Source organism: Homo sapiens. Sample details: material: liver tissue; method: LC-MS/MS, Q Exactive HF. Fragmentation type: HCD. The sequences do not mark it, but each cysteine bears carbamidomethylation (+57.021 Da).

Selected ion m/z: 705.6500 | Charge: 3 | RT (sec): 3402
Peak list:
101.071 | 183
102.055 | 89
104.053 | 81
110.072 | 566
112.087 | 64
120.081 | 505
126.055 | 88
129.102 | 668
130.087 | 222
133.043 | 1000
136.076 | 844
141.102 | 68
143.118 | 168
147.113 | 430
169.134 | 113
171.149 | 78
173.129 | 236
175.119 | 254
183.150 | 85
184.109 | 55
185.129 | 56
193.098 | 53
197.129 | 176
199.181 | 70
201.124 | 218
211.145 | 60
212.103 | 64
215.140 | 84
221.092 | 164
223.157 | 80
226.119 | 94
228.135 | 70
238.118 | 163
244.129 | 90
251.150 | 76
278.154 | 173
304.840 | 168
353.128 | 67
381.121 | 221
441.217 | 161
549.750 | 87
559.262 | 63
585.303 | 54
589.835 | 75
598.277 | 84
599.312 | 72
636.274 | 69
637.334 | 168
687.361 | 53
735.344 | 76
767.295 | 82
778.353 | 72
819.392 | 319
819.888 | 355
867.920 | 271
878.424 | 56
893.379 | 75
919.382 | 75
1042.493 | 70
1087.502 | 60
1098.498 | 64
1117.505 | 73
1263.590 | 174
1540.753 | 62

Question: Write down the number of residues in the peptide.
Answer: Length: 17 residues.

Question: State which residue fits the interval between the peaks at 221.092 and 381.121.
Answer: The spacing of 160.029 matches cysteine (C) with carbamidomethylation, whose residue mass is 160.031.

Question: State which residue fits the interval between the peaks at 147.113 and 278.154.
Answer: Measured gap 131.041 versus residue mass 131.040: a match to methionine (M).

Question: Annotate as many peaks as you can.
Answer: 147.113 y1 +K, 278.154 y2 +M, 441.217 y3 +Y, 637.334 y5 +PV, 1042.493 y8 +FEE, 819.392 y13++, 867.920 y14++ +P, 221.092 b2 +YG, 381.121 b3 +C, 919.382 b15++, 129.102 y1-H2O, 130.087 y1-NH3, 1263.590 y10-NH3, 193.098 a2, 353.128 a3, 169.134 int. PV-CO, 197.129 int. PV, 102.055 E immonium, 104.053 M immonium, 110.072 H immonium, 120.081 F immonium, 133.043 C(cam) immonium, 136.076 Y immonium, 819.888 y13++ M+1

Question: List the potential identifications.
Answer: YGCPPPYHTFEEPVYMK
Confidence: 0.99

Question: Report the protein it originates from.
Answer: Cytochrome c oxidase subunit 1 (MT-CO1, P00395), residues 496 to 512.

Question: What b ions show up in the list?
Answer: b2, b3 and b15.